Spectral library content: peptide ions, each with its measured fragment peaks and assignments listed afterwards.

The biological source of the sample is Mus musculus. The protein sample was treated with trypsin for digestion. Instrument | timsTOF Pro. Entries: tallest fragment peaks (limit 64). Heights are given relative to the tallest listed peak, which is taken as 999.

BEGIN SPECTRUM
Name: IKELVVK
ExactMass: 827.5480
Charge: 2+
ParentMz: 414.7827
Peak m/z;Relative intensity;Ion
231.056;25;
240.134;18;
244.140;19;
258.138;25;
267.132;20;
342.205;101;int(ELV)
345.256;119;y3
349.730;45;y6-NH3^2
354.212;36;
358.740;39;
371.232;63;b3
407.277;22;
425.275;71;
426.221;17;
441.275;100;int(ELVV)
442.310;59;
448.239;18;
452.289;23;
456.263;37;
458.337;78;y4
470.297;175;
480.233;43;
483.295;22;
484.304;33;
485.260;40;
494.269;29;
498.303;43;
504.245;23;
520.345;23;
524.352;21;
535.302;25;
541.379;111;
545.279;21;
552.342;31;
555.405;44;
565.379;22;b5-H2O
569.371;184;y5-H2O
577.292;20;
583.269;42;
583.379;113;
586.861;18;
587.381;614;y5
597.353;24;
600.352;75;
605.298;18;
613.319;42;
626.305;22;
628.350;22;
644.328;20;
697.462;84;y6-H2O
705.444;36;
713.476;26;
715.478;999;y6
725.462;31;
727.265;28;
729.482;28;
731.476;25;
771.406;20;
799.446;18;
827.536;39;
937.634;21;
1059.583;20;
1159.638;18;
1429.784;38;
END SPECTRUM
Match confidence: very strong, 99%